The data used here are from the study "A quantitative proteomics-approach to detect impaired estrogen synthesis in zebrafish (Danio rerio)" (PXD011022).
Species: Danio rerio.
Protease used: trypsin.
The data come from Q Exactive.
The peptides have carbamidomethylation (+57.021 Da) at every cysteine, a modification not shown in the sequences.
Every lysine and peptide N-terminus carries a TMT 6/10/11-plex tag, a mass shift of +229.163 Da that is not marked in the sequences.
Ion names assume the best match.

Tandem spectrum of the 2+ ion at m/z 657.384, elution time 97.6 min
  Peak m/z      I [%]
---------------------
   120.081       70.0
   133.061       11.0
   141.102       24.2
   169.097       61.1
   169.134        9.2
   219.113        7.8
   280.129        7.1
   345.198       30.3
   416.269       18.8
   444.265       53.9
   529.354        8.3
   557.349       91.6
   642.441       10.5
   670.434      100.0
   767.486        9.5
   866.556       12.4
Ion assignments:
* 670.43 = b4
* 557.35 = b3
* 120.08 = F immonium
* 169.10 = int. PA
* 444.27 = b2
* 345.20 = b1
* 141.10 = int. PA-CO
* 416.27 = a2
* 866.56 = b6
* 133.06 = y1
* 642.44 = a4
* 767.49 = b5
* 529.35 = a3
* 219.11 = int. AF
* 280.13 = y2
Suggested sequence: DVILPVPAFN - 99%
Molecular formula: C60[13C]4H101N12[15N]O16 | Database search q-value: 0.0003